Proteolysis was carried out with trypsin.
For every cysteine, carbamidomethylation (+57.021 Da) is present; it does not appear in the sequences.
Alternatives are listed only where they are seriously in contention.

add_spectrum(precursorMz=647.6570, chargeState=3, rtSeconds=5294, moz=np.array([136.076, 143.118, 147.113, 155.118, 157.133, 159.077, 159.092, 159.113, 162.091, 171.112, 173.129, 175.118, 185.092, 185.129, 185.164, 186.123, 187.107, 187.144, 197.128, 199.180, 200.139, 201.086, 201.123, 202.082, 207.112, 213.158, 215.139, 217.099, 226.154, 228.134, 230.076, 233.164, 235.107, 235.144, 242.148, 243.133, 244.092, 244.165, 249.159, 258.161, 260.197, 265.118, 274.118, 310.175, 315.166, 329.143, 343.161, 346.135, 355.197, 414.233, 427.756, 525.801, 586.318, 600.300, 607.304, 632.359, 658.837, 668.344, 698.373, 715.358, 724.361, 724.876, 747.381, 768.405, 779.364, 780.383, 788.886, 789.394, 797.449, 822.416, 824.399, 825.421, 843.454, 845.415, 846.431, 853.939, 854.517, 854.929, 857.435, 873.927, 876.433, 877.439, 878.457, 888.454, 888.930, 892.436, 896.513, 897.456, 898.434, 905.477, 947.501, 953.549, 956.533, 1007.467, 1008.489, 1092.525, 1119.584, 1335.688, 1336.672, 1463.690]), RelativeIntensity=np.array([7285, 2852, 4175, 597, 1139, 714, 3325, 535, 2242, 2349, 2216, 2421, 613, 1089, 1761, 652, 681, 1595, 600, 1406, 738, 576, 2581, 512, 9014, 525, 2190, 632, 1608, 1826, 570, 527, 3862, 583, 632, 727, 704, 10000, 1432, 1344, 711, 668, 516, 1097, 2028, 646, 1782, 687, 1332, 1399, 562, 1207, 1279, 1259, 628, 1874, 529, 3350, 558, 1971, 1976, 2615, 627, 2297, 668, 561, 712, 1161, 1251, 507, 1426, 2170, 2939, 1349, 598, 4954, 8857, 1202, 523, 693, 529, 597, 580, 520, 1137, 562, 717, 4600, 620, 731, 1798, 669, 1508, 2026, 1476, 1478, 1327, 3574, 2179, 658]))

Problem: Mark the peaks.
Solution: 244.17 -> y2+, 207.11 -> a2+, 136.08 -> immonium Y, 853.94 -> y15++, 897.46 -> y16++, 147.11 -> y1+, 235.11 -> b2+, 1335.69 -> y11+, 668.34 -> y11++, 843.45 -> y7+, 724.88 -> y12++, 201.12 -> internal SI, 768.41 -> y13++, 173.13 -> internal SI-CO, 825.42 -> y14++, 315.17 -> internal NSI, 715.36 -> y6+, 343.16 -> internal ENV, 226.15 -> y2-H2O+, 956.53 -> y8+, 845.42 -> y15-NH3++, 355.20 -> y3-H2O+, 1119.58 -> y9+, 586.32 -> y5+, 888.93 -> b16-H2O++, 244.09 -> internal EN, 346.14 -> internal SGNS, 187.11 -> y3++, 217.10 -> b2-H2O+, 888.45 -> y16-H2O++, 274.12 -> b3-H2O+, 202.08 -> internal NS

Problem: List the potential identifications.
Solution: FSGNSISEYIKENVEPK
Assignment confidence: 0.99

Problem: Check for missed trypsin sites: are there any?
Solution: Missed cleavage count: 1; located after K11.

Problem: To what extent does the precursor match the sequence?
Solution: By calculation the m/z is 647.6582, which means an error of -1.8 ppm.

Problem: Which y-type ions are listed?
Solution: y1, y2, y3, y5, y6, y7, y8, y9, y11, y12, y13, y14, y15 and y16.